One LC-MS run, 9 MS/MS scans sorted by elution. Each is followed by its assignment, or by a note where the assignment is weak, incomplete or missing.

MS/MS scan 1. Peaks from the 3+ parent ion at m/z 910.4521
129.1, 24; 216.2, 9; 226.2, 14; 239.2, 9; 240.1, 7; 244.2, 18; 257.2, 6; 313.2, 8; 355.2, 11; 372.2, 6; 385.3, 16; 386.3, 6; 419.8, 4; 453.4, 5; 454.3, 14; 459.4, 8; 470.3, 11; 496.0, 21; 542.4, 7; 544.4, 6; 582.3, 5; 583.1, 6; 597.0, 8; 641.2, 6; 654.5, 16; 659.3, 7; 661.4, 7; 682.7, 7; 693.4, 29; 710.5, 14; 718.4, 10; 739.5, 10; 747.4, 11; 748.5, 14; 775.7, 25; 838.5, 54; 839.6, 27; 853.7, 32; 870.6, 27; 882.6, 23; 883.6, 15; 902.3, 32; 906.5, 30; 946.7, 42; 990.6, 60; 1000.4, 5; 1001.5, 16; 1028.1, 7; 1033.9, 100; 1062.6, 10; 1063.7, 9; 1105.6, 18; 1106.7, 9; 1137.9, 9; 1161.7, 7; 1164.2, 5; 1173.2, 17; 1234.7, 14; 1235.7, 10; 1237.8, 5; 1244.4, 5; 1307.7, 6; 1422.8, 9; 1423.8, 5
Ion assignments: {"y2 +PK": 244.2, "y3 +K": 372.2, "y4 +S": 459.4, "y6 +SF": 693.4, "y9 +PSI": 990.6, "y9^2+": 496.0, "y10 +D": 1105.6, "y11 +E": 1234.7, "y13 +GM": 1422.8, "y17^2+": 946.7, "y21^2+": 1173.2, "b2 +KQ": 257.2, "b3 +K": 385.3, "b7": 838.5, "b7^2+": 419.8, "b10^2+ +PQE": 597.0, "b11 +N(deam)": 1307.7, "b11^2+": 654.5, "b13^2+ +GM": 748.5, "b15^2+ +ED": 870.6, "b19^2+": 1062.6, "y2-H2O": 226.2, "y21-H2O^2+": 1164.2, "b2-H2O": 239.2, "a5": 582.3, "y1-H2O or b2^2+": 129.1, "b6 or b13-H2O^2+": 739.5, "b3 M+1": 386.3, "b7 M+1": 839.6, "y10 M+1": 1106.7, "y11 M+1": 1235.7, "y13 M+1": 1423.8}
Peptide matches:
#1 KQKPQEVPQEN(deam)GMEDPSISFSKPK: 0.95
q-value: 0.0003
Protein match: Nucleolar protein 56 (NOP56, O00567)
Measured neutral mass: 2728.334 Da

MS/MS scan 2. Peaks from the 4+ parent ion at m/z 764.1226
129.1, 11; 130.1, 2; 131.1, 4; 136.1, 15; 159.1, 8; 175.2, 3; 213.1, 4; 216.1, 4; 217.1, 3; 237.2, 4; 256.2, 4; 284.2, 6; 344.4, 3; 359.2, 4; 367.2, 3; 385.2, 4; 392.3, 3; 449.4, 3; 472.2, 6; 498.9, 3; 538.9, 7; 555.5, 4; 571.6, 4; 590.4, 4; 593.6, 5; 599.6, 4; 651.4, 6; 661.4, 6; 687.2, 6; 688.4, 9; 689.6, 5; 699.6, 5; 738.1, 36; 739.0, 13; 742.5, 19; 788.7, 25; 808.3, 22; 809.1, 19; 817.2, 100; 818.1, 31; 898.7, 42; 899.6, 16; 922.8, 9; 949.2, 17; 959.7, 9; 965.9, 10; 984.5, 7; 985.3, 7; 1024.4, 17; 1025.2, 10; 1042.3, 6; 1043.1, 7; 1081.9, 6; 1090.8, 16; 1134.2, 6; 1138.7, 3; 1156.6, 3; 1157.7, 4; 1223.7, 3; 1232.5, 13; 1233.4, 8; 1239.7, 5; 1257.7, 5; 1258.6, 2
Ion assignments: {"y1 +R": 175.2, "y3 +SP": 359.2, "y4 +L": 472.2, "y6 +SE": 688.4, "y15^2+": 738.1, "y16^2+ +T": 788.7, "y17^2+ +G": 817.2, "y18^2+ +Y": 898.7, "y19^2+ +T": 949.2, "y20^2+ +A": 984.5, "y21^2+ +D": 1042.3, "y22^2+ +P": 1090.8, "y24^2+ +PW": 1232.5, "y27^3+ +SSK": 922.8, "y28^3+ +E": 965.9, "b6": 590.4, "b7 +P": 687.2, "b11": 1156.6, "b12 +T": 1257.7, "b12-H2O": 1239.7, "a2": 131.1, "y17-H2O^2+ or y17-NH3^2+": 808.3, "Imm-Y": 136.1, "b12 M+1": 1258.6}
Peptide matches:
#1 ASESSKPWPDATYGTGSASRASAVSELSPR selected as M+1: 0.99
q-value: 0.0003
Protein match: Thyroid hormone receptor-associated protein 3 (THRAP3, Q9Y2W1)
Measured neutral mass: 3052.461 Da (M+1 peak)

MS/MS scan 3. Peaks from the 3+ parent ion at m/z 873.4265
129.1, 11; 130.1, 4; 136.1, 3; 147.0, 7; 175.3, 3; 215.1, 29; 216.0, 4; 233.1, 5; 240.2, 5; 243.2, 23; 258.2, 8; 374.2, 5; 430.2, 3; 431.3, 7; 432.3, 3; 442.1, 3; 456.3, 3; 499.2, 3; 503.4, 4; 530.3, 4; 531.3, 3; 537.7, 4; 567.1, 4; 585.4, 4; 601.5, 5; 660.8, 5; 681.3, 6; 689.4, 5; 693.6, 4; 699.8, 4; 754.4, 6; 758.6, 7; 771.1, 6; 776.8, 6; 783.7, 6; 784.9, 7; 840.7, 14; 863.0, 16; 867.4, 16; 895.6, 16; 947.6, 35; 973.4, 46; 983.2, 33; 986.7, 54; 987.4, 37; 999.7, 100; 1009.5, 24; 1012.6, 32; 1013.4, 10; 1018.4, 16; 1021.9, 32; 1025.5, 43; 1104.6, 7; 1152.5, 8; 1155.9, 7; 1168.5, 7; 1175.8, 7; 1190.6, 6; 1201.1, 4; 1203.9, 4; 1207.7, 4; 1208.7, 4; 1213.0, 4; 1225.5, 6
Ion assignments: {"y1 +K": 147.0, "y3 +NI": 374.2, "y4 +G": 431.3, "y5 +V": 530.3, "y6 +A": 601.5, "y12": 1190.6, "b19^2+": 1009.5, "b2-NH3": 240.2, "b6-NH3": 681.3, "b11-NH3": 1168.5, "y1-H2O or b2^2+": 129.1, "b4^2+ or y2-NH3": 243.2}
Peptide matches:
#1 QKPMNVGLSETQN(deam)GGMSQEAVGNIK: 0.60
#2 QKPMNVGLSETQNGGMSQEAVGNIK selected as M+1: 0.15
#3 QKPMNVGLSETQ(deam)NGGMSQEAVGNIK: 0.05
#4 other: 0.20
Protein match: ATP-dependent RNA helicase DDX18 (DDX18, Q9NVP1)
Measured neutral mass: 2617.258 Da

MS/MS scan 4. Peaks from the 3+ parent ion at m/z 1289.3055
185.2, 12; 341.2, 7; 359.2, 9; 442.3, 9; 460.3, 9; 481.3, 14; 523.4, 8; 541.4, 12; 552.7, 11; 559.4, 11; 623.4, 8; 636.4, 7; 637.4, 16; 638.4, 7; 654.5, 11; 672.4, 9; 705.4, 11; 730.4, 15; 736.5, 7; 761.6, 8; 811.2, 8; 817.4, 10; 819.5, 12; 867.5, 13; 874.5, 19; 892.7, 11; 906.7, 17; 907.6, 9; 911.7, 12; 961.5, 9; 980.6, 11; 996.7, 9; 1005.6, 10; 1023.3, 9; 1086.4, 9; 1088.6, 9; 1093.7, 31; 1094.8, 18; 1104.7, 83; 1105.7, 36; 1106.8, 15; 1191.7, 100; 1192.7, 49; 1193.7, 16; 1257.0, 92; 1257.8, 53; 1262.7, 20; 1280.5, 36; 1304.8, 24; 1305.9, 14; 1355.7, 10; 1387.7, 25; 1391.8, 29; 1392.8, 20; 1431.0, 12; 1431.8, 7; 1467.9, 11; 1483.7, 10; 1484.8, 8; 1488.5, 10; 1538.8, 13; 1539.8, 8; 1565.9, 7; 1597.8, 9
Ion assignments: {"y3 +IAR": 359.2, "y4 +T": 460.3, "y7 +SSA": 705.4, "y8 +N": 819.5, "y9 +S": 906.7, "y11 +PT": 1104.7, "y12 +S": 1191.7, "y13 +I": 1304.8, "y14 +S": 1391.8, "y15 +F": 1538.8, "y27^2+": 1431.0, "b6": 559.4, "b7 +L": 672.4, "b9 +GY": 892.7, "b10 +L": 1005.6, "b17^2+": 911.7, "y4-H2O": 442.3, "b6-H2O": 541.4, "b7-H2O": 654.5, "b9-H2O": 874.5, "a2": 185.2, "y9 M+1": 907.6, "y11 M+1": 1105.7, "y12 M+1": 1192.7, "y13 M+1": 1305.9, "y14 M+1": 1392.8, "y15 M+1": 1539.8}
Peptide matches:
#1 VISGTTLGYLSPKDM(ox)NQPSSSFFSISPTSNSSATIAR selected as M+1: 0.75
#2 VISGTTLGYLSPKDM(ox)N(deam)QPSSSFFSISPTSNSSATIAR: 0.10
#3 other: 0.15
Either deamidation, or the instrument picked a heavier isotope.
Protein match: Double-stranded RNA-binding protein Staufen homolog 2 (STAU2, Q9NUL3)
Measured neutral mass: 3864.895 Da (M+1 peak)

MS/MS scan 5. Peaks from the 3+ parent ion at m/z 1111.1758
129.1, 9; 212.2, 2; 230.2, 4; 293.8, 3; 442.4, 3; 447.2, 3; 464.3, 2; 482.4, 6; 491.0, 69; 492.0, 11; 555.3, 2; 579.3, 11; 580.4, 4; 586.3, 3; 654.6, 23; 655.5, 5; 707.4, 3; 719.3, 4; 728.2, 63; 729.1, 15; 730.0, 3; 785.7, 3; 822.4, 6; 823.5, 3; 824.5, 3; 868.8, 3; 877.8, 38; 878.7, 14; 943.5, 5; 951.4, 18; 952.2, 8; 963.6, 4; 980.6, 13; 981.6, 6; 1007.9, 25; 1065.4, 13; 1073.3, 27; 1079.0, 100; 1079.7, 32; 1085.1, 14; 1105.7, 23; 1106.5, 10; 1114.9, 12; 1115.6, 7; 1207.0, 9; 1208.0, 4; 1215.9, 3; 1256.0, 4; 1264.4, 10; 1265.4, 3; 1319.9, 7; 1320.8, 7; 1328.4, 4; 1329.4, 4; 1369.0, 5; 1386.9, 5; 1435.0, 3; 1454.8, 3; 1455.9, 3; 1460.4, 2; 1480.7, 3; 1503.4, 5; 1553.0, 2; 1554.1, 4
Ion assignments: {"y5": 586.3, "y5^2+": 293.8, "y8^2+ +PSL": 442.4, "y9 +P": 980.6, "y9^2+": 491.0, "y10^2+ +E": 555.3, "y12^2+ +PT": 654.6, "y13 +F": 1454.8, "y13^2+": 728.2, "y14^2+ +D": 785.7, "y16^2+ +PS": 877.8, "y17^2+ +F": 951.4, "y18^2+ +I": 1007.9, "y19^2+ +D": 1065.4, "y20^2+ +V": 1114.9, "b2 +KT": 230.2, "b4 +SF": 464.3, "b5 +D": 579.3, "b6 +Q": 707.4, "b7 +D": 822.4, "y9-NH3": 963.6, "y22-H3PO4^2+": 1207.0, "y24-H3PO4^2+": 1328.4, "b2-H2O": 212.2, "b4-NH3": 447.2, "b13-H3PO4": 1480.7, "y23-H3PO4^2+ or b22-H2O^2+": 1264.4, "b5 M+1": 580.4, "b7 M+1": 823.5, "y9 M+1": 981.6, "y13 M+1": 1455.9}
Peptide matches:
#1 KTSFDQDS(ph)DVDIFPSDFPTEPPSLPRTGR: 0.95
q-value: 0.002
Protein match: DNA topoisomerase 2-beta (TOP2B, Q02880)
Measured neutral mass: 3330.506 Da

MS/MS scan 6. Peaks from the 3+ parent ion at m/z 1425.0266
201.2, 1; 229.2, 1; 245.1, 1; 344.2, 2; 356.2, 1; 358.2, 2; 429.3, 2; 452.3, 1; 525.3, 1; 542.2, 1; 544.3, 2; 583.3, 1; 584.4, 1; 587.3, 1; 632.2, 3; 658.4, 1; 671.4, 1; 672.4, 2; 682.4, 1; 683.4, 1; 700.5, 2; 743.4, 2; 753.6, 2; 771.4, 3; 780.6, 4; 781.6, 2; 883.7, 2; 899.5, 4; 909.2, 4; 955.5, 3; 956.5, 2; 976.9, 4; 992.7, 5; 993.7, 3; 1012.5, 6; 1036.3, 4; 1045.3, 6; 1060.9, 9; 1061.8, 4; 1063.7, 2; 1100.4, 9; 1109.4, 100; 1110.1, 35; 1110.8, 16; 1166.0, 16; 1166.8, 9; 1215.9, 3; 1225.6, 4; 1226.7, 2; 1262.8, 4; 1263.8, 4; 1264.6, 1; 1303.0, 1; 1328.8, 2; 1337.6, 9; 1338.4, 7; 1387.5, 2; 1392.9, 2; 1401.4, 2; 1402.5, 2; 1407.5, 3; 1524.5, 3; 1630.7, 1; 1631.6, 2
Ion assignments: {"y6": 780.6, "y8 +PD": 992.7, "y9 +A": 1063.7, "y11 +AQ": 1262.8, "y11^2+": 632.2, "y13^2+ +QD": 753.6, "y19^2+": 1060.9, "y20^2+ +P": 1109.4, "y21^2+ +L": 1166.0, "y24^2+ +PFV": 1337.6, "b2 +VE": 229.2, "b3 +E": 358.2, "b4 +A": 429.3, "b5 +D": 544.3, "b7 +GG": 658.4, "b8 +L": 771.4, "b9 +Q": 899.5, "b10 +I": 1012.5, "b12 +NV": 1225.6, "y20-H2O^2+": 1100.4, "a8": 743.4, "y6 M+1": 781.6, "y8 M+1": 993.7, "b12 M+1": 1226.7, "y11 M+1": 1263.8}
Peptide matches:
#1 VEEADGGLQINVDEEPFVLPPAGEMEQDAQAPDLQRVHK selected as M+2: 0.60
#2 VEEADGGLQINVDEEPFVLPPAGEMEQ(deam)DAQAPDLQRVHK selected as M+1: 0.15
#3 VEEADGGLQINVDEEPFVLPPAGEMEQDAQ(deam)APDLQRVHK selected as M+1: 0.15
Either deamidation, or the instrument picked a heavier isotope.
Protein match: 28S rRNA (cytosine(4447)-C(5))-methyltransferase (NOP2, P46087)
Measured neutral mass: 4272.058 Da (M+2 peak)

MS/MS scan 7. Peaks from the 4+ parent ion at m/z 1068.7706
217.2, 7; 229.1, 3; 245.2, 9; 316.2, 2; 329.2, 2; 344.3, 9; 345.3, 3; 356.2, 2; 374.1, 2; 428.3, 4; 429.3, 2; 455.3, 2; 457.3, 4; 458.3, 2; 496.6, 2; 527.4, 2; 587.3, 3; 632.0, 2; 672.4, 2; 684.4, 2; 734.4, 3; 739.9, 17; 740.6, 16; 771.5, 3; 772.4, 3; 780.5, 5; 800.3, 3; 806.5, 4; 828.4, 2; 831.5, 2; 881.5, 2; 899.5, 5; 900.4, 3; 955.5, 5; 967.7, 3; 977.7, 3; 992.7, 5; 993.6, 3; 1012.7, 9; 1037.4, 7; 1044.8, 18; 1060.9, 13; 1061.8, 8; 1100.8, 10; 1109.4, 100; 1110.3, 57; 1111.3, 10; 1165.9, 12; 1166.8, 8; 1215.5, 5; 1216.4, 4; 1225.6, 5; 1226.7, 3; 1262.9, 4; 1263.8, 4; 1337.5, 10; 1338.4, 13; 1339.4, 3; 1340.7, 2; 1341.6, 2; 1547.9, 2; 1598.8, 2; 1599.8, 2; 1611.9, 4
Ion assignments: {"y6": 780.5, "y8 +PD": 992.7, "y11 +AQA": 1262.9, "y19^2+": 1060.9, "y20^2+ +P": 1109.4, "y20^3+": 739.9, "y21^2+ +L": 1165.9, "y24^2+ +PFV": 1337.5, "b2 +VE": 229.1, "b4 +EA": 429.3, "b8": 771.5, "b9 +Q": 899.5, "b10 +I": 1012.7, "b12 +NV": 1225.6, "b13 +D": 1340.7, "b15 +EE": 1598.8, "y20-NH3^2+": 1100.8, "b9-H2O": 881.5, "b9 M+1": 900.4, "y8 M+1": 993.6, "b12 M+1": 1226.7, "y11 M+1": 1263.8, "b13 M+1": 1341.6, "b15 M+1": 1599.8}
Peptide matches:
#1 VEEADGGLQINVDEEPFVLPPAGEMEQDAQAPDLQRVHK selected as M+1: 0.80
#2 VEEADGGLQINVDEEPFVLPPAGEMEQ(deam)DAQAPDLQRVHK: 0.05
#3 other: 0.15
Either deamidation, or the instrument picked a heavier isotope.
Protein match: 28S rRNA (cytosine(4447)-C(5))-methyltransferase (NOP2, P46087)
Measured neutral mass: 4271.053 Da (M+1 peak)

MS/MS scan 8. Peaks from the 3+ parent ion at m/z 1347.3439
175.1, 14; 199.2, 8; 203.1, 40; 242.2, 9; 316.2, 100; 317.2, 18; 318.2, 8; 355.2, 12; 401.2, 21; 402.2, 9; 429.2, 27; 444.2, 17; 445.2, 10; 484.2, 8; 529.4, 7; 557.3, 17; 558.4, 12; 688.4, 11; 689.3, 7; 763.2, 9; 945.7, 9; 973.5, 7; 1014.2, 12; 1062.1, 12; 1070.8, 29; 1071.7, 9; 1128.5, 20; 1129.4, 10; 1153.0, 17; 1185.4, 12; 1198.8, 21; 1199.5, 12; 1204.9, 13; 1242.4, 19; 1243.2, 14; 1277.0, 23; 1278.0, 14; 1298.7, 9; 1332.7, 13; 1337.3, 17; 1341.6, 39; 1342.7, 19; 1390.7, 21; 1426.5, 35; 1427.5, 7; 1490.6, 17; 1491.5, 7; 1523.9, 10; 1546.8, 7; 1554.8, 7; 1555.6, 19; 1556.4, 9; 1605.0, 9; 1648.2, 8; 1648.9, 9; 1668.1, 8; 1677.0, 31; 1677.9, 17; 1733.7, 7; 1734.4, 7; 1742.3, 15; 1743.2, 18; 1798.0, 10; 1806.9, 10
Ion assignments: {"y8": 973.5, "y13": 1523.9, "y19^2+": 1128.5, "y20^2+ +I": 1185.4, "y22^2+ +AL": 1277.0, "y24^2+ +VQ": 1390.7, "y25^2+ +A": 1426.5, "y26^2+ +E": 1490.6, "y27^2+ +E": 1555.6, "y28^2+ +V": 1605.0, "y29^2+ +S": 1648.2, "y30^2+ +G": 1677.0, "y31^2+ +M": 1742.3, "y32^3+ +Q": 1204.9, "b2 +MA": 203.1, "b3 +L": 316.2, "b4 +I": 429.2, "b5 +Q": 557.3, "b6 +M": 688.4, "b35^3+": 1298.7, "y18-H2O^2+": 1062.1, "y30-H2O^2+": 1668.1, "a2": 175.1, "a4": 401.2, "a5": 529.4}
Peptide matches:
#1 MALIQMGSVEEAVQALIDLHN(deam)HDLGENHHLRVSFSK: 0.60
#2 MALIQMGSVEEAVQALIDLHNHDLGEN(deam)HHLRVSFSK: 0.30
#3 other: 0.10
Localization is not certain.
Protein match: Polypyrimidine tract-binding protein 1 (PTBP1, P26599)
Measured neutral mass: 4039.010 Da

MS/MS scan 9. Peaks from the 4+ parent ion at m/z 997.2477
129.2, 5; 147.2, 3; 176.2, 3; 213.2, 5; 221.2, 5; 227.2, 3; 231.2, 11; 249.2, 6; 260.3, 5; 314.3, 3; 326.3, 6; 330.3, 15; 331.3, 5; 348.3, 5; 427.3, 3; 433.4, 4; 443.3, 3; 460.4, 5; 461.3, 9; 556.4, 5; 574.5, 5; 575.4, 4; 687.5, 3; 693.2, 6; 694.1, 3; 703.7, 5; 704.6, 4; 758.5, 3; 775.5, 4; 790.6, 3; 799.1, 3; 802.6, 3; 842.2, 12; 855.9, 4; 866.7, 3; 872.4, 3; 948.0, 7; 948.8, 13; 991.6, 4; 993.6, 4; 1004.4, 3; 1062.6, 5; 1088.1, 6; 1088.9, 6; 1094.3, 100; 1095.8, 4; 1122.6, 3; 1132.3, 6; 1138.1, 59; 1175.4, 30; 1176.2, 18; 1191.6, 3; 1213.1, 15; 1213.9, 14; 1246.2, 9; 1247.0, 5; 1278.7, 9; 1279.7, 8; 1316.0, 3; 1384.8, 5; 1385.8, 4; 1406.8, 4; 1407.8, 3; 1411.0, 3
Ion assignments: {"y1 +K": 147.2, "y2 +L": 260.3, "y4 +AE": 460.4, "y9": 1062.6, "y10 +E": 1191.6, "y11 +S": 1278.7, "y12 +K": 1406.8, "y14^2+ +LY": 842.2, "y16^2+ +PD": 948.0, "y32^3+": 1213.1, "b2 +FT": 249.2, "b3 +V": 348.3, "b4 +L": 461.3, "b5 +L": 574.5, "y1-H2O": 129.2, "b3-H2O": 330.3, "b5-H2O": 556.4, "b6-H2O": 687.5, "a2": 221.2, "a4": 433.4, "y11 M+1": 1279.7, "y12 M+1": 1407.8}
Peptide matches:
#1 FTVLLMPNGPMRITSGPFEPDLYKSEMEVQDAELK selected as M+3: 0.70
#2 FTVLLMPN(deam)GPMRITSGPFEPDLYKSEMEVQDAELK selected as M+2: 0.30
Either deamidation, or the instrument picked a heavier isotope.
Protein match: Proliferation-associated protein 2G4 (PA2G4, Q9UQ80)
Measured neutral mass: 3984.962 Da (M+3 peak)

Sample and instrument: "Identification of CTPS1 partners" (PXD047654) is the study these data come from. Species of origin: Homo sapiens. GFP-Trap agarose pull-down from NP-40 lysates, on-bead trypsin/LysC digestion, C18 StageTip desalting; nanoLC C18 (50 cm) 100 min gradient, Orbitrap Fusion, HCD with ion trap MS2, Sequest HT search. Recorded for this sample: strain: HEK293T; material: cells; extract: GFP-Trap immunoprecipitate, on-bead tryptic digest. Digestion of the proteins employed trypsin. The instrument was Orbitrap Fusion, and the fragmentation method was HCD. Fragments were measured at unit resolution, so match them within 0.5 m/z.